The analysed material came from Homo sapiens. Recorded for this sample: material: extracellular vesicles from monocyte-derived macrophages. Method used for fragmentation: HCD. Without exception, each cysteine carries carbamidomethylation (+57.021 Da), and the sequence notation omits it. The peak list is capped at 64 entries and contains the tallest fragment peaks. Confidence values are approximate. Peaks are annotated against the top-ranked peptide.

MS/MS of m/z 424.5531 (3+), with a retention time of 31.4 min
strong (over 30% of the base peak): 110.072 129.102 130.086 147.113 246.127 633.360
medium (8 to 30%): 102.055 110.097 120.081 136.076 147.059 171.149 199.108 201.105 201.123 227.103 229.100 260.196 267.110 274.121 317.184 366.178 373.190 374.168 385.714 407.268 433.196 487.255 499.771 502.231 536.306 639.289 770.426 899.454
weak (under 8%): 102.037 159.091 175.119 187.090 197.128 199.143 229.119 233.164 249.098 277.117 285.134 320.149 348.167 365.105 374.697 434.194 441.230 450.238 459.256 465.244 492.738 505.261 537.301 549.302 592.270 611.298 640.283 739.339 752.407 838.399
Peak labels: 147.113 is y1 +K, 260.196 is y2 +L, 407.268 is y3 +F, 536.306 is y4 +E, 633.360 is y5 +P, 317.184 is y5^2, 770.426 is y6 +H, 385.714 is y6^2, 899.454 is y7 +E, 450.238 is y7^2, 499.771 is y8^2 +V, 549.302 is y9^2 +V, 274.121 is b2 +[Carbamyl]-MV, 373.190 is b3 +V, 502.231 is b4 +E, 639.289 is b5 +H, 320.149 is b5^2, 433.196 is b7^2 +PE, 129.102 is y1-H2O, 130.086 is y1-NH3, 752.407 is y6-H2O, 441.230 is y7-H2O^2, 147.059 is a1, 246.127 is a2, 611.298 is a5, 171.149 is internal VV-CO, 199.108 is internal PE-CO, 199.143 is internal VV, 201.123 is internal VE-CO, 227.103 is internal PE, 229.119 is internal VE, 249.098 is internal EH-H2O, 267.110 is internal EH, 277.117 is internal EF, 348.167 is internal VEH-H2O, 366.178 is internal VEH, 374.168 is internal PEF, 465.244 is internal VVEH, 487.255 is internal PEFL, 102.055 is immonium E, 110.072 is immonium H, 120.081 is immonium F
Possible identities:
1. [Carbamyl]-MVVEHPEFLK | almost certain
Molecular formula: C58H90N14O16S
Calculated monoisotopic mass: 1270.6380 Da
Mass error: -0.4 ppm
Bonds covered: 9 of 9
Protein match: Gelsolin (GSN, P06396)
Measured neutral mass: 1270.637 Da